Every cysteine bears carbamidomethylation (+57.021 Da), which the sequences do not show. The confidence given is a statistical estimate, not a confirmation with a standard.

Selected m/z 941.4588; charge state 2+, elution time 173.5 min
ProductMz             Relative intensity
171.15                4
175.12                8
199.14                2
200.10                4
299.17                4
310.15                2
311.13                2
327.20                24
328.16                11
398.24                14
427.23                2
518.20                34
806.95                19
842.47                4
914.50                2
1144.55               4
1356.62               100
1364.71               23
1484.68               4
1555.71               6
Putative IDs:
- VVQAQPDSAEAMYFLGR: 90%
Molecular formula: C83H128N22O26S
Explained intensity: 69%
Cleavages seen: 6 of 16
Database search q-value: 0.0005
Source protein: Cytochrome c-type biogenesis protein (cycH, A0A140FWM3)
Location: 142-158
Taxon: Pseudomonas putida
Order taken from the database: P6-D7, S8-G16
What each peak is: a2 (171.15) | y1 (175.12) | b2 (199.14) | internal-QA (200.10) | internal-VQA (299.17) | b3 (327.20) | internal-QAQ (328.16) | b4 (398.24) | internal-VQAQ (427.23) | y10 (1144.55) | y12 (1356.62) | y13 (1484.68) | y14 (1555.71)

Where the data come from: The analysed material came from Pseudomonas putida KT2440. The sample: strain: PaW85 (KT2440 isogenic); material: whole cells; genotype: rluA deletion; medium: M9 glucose + casamino acids; time: mid-log phase. The peptides result from digestion with trypsin. The spectra were recorded on LTQ Orbitrap XL.